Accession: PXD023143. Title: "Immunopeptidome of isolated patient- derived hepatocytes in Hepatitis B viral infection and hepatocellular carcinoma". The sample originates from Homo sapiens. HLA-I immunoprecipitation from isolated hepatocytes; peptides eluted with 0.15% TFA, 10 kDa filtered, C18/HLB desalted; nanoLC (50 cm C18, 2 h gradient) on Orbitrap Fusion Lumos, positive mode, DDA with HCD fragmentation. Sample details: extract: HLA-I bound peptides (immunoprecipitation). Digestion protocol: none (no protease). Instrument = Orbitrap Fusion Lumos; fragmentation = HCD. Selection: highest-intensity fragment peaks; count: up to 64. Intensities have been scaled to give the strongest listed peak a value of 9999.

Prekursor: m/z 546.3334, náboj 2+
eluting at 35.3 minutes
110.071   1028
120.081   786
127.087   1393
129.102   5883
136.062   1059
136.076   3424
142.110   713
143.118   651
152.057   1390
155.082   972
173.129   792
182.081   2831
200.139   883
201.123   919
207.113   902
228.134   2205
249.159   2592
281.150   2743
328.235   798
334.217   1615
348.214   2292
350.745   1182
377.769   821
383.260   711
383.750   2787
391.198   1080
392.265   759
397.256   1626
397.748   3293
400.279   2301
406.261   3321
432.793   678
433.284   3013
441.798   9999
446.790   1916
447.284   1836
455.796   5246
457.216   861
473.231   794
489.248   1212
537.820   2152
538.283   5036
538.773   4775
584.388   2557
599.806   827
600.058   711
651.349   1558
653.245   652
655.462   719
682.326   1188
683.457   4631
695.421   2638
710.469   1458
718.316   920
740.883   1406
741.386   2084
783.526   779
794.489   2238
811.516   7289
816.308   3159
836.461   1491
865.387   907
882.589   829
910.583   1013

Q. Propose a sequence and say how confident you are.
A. VTRKVVQVY (near certain, 99%)

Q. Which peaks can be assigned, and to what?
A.
  136.08 immonium Y
  173.13 a2
  182.08 y1
  201.12 b2
  281.15 y2
  391.20 y3-H2O
  397.26 b7-H2O^2
  397.75 b7-NH3^2
  406.26 b7^2
  446.79 b8-H2O^2
  447.28 b8-NH3^2
  455.80 b8^2
  537.82 precursor-NH3^2
  584.39 b5
  655.46 a6
  683.46 b6
  783.53 a7
  794.49 b7-NH3
  811.52 b7
  882.59 a8
  910.58 b8

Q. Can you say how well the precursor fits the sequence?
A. Referenced to the computed m/z of 546.3322, the error is +2.2 ppm.